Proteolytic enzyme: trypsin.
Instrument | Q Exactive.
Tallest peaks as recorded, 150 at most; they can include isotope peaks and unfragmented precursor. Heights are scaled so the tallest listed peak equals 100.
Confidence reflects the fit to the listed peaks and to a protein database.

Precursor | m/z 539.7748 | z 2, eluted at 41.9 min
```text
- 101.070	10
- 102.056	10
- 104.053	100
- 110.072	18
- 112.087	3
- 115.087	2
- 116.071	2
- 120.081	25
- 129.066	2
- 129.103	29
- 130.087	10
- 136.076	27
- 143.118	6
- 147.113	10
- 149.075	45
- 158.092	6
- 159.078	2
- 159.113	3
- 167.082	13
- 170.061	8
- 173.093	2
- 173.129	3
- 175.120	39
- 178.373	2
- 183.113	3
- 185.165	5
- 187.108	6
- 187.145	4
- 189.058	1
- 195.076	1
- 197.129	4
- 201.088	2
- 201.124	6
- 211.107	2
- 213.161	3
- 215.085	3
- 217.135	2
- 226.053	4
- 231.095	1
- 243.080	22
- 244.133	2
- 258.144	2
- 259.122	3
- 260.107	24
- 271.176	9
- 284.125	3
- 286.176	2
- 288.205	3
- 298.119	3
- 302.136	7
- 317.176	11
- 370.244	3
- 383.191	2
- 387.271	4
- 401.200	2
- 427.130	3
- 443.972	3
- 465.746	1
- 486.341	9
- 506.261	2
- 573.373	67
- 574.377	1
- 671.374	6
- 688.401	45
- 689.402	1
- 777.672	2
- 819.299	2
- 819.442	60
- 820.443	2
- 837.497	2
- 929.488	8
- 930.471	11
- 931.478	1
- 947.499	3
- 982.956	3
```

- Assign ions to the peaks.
  175.120 (y1 +R) | 288.205 (y2 +I) | 387.271 (y3 +V) | 486.341 (y4 +V) | 573.373 (y5 +S) | 688.401 (y6 +N(deam)) | 819.442 (y7 +M) | 947.499 (y8 +Q) | 260.107 (b2 +MQ) | 158.092 (y1-NH3) | 271.176 (y2-NH3) | 370.244 (y3-NH3) | 671.374 (y6-NH3) | 929.488 (y8-H2O) | 930.471 (y8-NH3) | 465.746 (y8-NH3²⁺) | 243.080 (b2-NH3) | 159.113 (int(SV-CO)) | 185.165 (int(VI-CO)) | 187.108 (int(SV)) | 213.161 (int(VI)) | 284.125 (int(N(deam)SV-H2O)) | 286.176 (int(SVV)) | 302.136 (int(N(deam)SV)) | 101.070 (Q immonium) | 104.053 (M immonium) | 112.087 (R-NH3 immonium) | 574.377 (y5 iso1) | 689.402 (y6 iso1) | 820.443 (y7 iso1) | 931.478 (y8-NH3 iso1)

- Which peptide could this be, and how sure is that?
  MQMN(deam)SVVIR (confidence 0.99)

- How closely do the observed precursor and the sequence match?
  m/z calculated: 539.7728. Resulting error: +3.7 ppm.

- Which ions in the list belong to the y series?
  y1, y2, y3, y4, y5, y6, y7 and y8.

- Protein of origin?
  VOC domain-containing protein (HMPREF9195_01523, A0AA87NQT1, Treponema medium), residues 1 to 9.

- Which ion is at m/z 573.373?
  Peak m/z 573.373 -> y5: the last 5 residues (SVVIR), charge 1+.